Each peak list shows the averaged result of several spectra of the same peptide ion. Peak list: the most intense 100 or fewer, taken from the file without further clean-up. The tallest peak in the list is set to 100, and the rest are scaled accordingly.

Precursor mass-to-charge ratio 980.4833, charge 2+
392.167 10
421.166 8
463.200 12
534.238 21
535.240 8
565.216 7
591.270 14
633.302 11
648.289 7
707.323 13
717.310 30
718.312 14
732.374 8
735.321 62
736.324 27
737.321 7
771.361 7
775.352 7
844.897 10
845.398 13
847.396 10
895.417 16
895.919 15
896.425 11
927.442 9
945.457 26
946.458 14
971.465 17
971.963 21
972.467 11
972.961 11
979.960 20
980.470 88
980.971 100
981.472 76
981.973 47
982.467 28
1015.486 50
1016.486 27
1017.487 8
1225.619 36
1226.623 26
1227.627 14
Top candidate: AVTFGDGSPLPADVVAAC[Carbamidomethyl]GR [99%]
Formula: C84H134N24O28S; Order not shown by the fragments: A1-V2, G5-D6, P9-L10, P11-A12, C18-R20
Assigned peaks:
parent^2+ iso1: 980.97
parent^2+: 980.47
parent^2+ iso2: 981.47
b(8): 735.32
y(10): 1015.49
parent^2+ iso3: 981.97
y(12): 1225.62
b(8)-18: 717.31
b(8) iso1: 736.32
y(10) iso1: 1016.49
b(10): 945.46
y(12) iso1: 1226.62
parent-18^2+ iso1: 971.96
y(5): 534.24
parent-18^2+: 971.47
y(18)^2+: 895.42
y(18)^2+ iso1: 895.92
b(6): 591.27
b(8)-18 iso1: 718.31
b(10) iso1: 946.46
y(12) iso2: 1227.63
a(8): 707.32
y(17)^2+ iso1: 845.40
y(4): 463.20
parent-18^2+ iso2: 972.47
parent-18^2+ iso3: 972.96
y(6): 633.30
y(18)^2+ iso2: 896.43
y(3): 392.17
y(17)^2+: 844.90
y(8): 847.40
b(10)-18: 927.44
y(7): 732.37
internal-TFGD: 421.17
y(5) iso1: 535.24
y(10) iso2: 1017.49
b(7): 648.29
b(8) iso2: 737.32
y(16)^2+: 771.36

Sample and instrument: The specimen is from Zea mays. Precursor fragmentation: CID.